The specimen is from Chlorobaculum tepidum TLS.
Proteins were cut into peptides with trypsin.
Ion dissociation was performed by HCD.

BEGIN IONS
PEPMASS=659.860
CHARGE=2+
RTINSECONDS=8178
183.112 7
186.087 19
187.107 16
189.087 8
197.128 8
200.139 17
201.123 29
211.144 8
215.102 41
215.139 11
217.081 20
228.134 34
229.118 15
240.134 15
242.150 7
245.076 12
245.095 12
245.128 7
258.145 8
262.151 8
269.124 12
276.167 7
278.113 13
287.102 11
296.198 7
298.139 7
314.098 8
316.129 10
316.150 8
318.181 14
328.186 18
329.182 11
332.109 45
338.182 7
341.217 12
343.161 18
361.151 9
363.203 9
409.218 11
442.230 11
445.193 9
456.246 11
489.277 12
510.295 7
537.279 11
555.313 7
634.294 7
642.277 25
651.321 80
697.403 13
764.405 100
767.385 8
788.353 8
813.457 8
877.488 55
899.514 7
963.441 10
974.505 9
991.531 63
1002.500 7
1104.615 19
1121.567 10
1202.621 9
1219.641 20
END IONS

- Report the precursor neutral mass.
  Neutral mass: 1317.705 Da; formula: (m/z − 1.00728) × 2.

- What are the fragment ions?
  262.151 y2
409.218 y3
537.279 y4
651.321 y5
764.405 y6
877.488 y7
991.531 y8
1104.615 y9
1219.641 y10
215.102 b2
328.186 b3
442.230 b4
555.313 b5
245.128 y2-NH3
634.294 y5-NH3
974.505 y8-NH3
1202.621 y10-NH3
187.107 a2
200.139 int LN-CO
201.123 int DL-CO
228.134 int LN
229.118 int DL
341.217 int LNL
343.161 int DLN
456.246 int DLNL

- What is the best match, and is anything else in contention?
  VDLNLINQFSR
Estimated probability: 0.99